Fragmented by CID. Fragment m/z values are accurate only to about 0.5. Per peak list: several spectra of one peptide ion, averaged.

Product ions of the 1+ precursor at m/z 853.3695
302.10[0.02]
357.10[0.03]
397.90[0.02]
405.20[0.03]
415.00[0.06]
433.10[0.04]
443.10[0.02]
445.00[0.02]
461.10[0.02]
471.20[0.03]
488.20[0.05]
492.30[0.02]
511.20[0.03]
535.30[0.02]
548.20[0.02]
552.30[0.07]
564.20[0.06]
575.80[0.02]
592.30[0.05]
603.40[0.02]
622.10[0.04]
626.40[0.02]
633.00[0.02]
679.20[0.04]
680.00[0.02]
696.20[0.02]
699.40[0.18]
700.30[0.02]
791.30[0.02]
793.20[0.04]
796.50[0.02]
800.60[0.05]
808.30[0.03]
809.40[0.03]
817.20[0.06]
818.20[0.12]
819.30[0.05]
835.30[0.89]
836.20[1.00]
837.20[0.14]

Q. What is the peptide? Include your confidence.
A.
1) GPFMMDR - 99%

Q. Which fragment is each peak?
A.
m/z 699.40: y5
m/z 700.30: y5 isotope
m/z 835.30: p-H2O
m/z 836.20: p-NH3

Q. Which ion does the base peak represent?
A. m/z 836.20 is identified as p-NH3, representing the whole peptide after loss of ammonia.

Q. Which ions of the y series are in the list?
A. y5.

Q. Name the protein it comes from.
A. Threonine--tRNA ligase (thrS, P0A8M3), residues 295 to 301.

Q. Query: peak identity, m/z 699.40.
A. m/z: 699.40 | Ion: y5 | Description: the last 5 residues (FMMDR), charge 1+